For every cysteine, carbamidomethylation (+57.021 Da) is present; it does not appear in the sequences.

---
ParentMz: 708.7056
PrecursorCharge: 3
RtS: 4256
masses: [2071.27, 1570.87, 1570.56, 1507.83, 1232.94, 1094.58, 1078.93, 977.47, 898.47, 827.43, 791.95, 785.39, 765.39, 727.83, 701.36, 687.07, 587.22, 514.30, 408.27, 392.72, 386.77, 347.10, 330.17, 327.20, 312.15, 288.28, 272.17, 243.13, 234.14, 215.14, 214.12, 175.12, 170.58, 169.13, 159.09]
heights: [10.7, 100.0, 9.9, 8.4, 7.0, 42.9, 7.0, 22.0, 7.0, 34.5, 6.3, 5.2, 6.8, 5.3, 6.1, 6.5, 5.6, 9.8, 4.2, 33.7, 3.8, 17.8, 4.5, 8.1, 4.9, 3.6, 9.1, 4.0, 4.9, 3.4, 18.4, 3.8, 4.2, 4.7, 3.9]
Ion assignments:
mz,ion
175.12,y(1)+
272.17,y(2)+
514.30,y(4)+
827.43,y(7)+
898.47,y(8)+
1094.58,y(10)+
330.17,b(3)+
312.15,b(3)-H2O+
587.22,b(5)-H2O+
347.10,int. CDA
Peptide candidates:
  (+42.01)-SSICDALLKPVAPTDIEPR	90%
Calculated mass: 2123.0933 Da; Precursor mass error: +0.8 ppm; Matched intensity: 32%; Bonds covered: 7 of 18; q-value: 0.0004; Protein match: L-lactate dehydrogenase (G4VQZ5); Position in protein: 2-20; Species: Schistosoma mansoni; Measured neutral mass: 2123.095 Da; Order taken from the database: S1-I3, C4-K9, P10-V11, P13-D15, I16-E17

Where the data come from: Organism of origin: Schistosoma mansoni. Cleaved with trypsin. Instrument: Q Exactive HF.